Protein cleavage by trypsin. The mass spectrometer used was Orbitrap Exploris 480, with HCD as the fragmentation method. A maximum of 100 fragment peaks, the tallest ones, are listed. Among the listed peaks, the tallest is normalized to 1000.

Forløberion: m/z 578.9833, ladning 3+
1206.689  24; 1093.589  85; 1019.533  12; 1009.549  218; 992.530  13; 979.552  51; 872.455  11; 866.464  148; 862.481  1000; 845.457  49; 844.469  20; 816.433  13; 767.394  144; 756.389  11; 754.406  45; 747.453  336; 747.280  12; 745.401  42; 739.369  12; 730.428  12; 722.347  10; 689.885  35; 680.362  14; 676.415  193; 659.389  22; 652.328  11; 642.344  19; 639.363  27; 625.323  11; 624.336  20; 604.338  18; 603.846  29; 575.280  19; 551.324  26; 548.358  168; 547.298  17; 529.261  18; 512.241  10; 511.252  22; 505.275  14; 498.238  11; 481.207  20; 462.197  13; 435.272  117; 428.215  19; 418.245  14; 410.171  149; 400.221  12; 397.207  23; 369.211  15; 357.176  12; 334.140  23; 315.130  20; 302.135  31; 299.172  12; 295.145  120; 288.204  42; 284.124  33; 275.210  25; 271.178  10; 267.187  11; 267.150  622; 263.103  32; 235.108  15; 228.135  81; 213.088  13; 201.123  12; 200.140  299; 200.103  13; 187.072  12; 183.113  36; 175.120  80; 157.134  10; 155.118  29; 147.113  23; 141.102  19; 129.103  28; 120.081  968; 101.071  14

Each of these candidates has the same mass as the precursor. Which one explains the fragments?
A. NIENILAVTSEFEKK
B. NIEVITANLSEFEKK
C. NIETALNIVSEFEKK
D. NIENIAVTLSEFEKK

(C)
b and y ions with a match: 9 for A, 9 for B, 19 for C and 9 for D.

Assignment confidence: almost certain
Assignments: y1 (147.113), y2 (275.210), y4 (551.324), y5 (680.362), y6 (767.394), y7 (866.464), y8 (979.552), y9 (1093.589), y9²⁺ (547.298), y10 (1206.689), y10²⁺ (603.846), y11²⁺ (639.363), y12²⁺ (689.885), y13²⁺ (754.406), b2 (228.135), b3 (357.176), b5 (529.261), b6 (642.344), b7 (756.389), y1-H2O (129.103), y13-H2O²⁺ (745.401), b5-H2O (511.252), b5-NH3 (512.241), b6-H2O (624.336), b6-NH3 (625.323), b7-NH3 (739.369), a2 (200.140), internal-ETA-H2O (284.124), internal-ALN (299.172), internal-ETA (302.135), internal-TALN (400.221), F immonium (120.081)
Probable second peptide in the scan: FFDAQLFLR/2 at m/z 578.81, with y1 (175.120), y2 (288.204), b2 (295.145), b3 (410.171), y3 (435.272), b4 (481.207), y4 (548.358), y5 (676.415), b6 (722.347), y6 (747.453), y7 (862.481), y8 (1009.549)